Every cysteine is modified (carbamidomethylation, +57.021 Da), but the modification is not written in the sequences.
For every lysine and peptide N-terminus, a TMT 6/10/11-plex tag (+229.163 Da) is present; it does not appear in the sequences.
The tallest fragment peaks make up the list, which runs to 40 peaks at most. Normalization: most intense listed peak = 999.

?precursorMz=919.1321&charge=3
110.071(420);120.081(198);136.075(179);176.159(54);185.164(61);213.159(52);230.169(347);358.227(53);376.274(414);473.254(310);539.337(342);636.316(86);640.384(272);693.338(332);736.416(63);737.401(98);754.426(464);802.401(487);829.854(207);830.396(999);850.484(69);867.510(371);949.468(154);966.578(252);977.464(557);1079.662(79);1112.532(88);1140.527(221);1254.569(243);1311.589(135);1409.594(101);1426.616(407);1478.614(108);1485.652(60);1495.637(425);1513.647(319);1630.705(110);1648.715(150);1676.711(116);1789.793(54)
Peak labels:
376.274	y1
539.337	y2
640.384	y3
754.426	y4
867.510	y5
966.578	y6
1079.662	y7
358.227	b1
473.254	b2
636.316	b3
693.338	b4
830.396	b5
977.464	b6
1140.527	b7
1254.569	b8
1311.589	b9
1426.616	b10
1513.647	b11
1676.711	b12
1789.793	b13
736.416	y4-18
737.401	y4-17
850.484	y5-17
1409.594	b10-17
1495.637	b11-18
829.854	b12-18^2
802.401	a5
949.468	a6
1112.532	a7
1485.652	a11
1648.715	a12
185.164	int. IV-28
213.159	int. IV
110.071	immonium H
120.081	immonium F
136.075	immonium Y
230.169	cleaved tag
Possible identities:
1) QDYGHFYNGDSYIVLNTYK: 99%
Mods: only the fixed ones; Chemical formula: C122[13C]8H185N27[15N]2O37; Theoretical neutral mass: 2754.3695 Da; Error: +1.8 ppm; From protein: Gelsolin-like domain-containing protein (NEMVEDRAFT_v1g98719, A7RZ87); Order not shown by the fragments: none

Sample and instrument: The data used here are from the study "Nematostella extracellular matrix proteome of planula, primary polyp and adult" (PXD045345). Sample from Nematostella vectensis. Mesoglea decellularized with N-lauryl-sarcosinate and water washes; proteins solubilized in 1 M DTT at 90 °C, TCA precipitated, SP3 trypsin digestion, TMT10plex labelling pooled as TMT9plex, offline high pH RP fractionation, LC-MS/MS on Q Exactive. Conditions of this sample: material: decellularized mesoglea (extracellular matrix). Proteolysis: trypsin. Acquired on Q Exactive.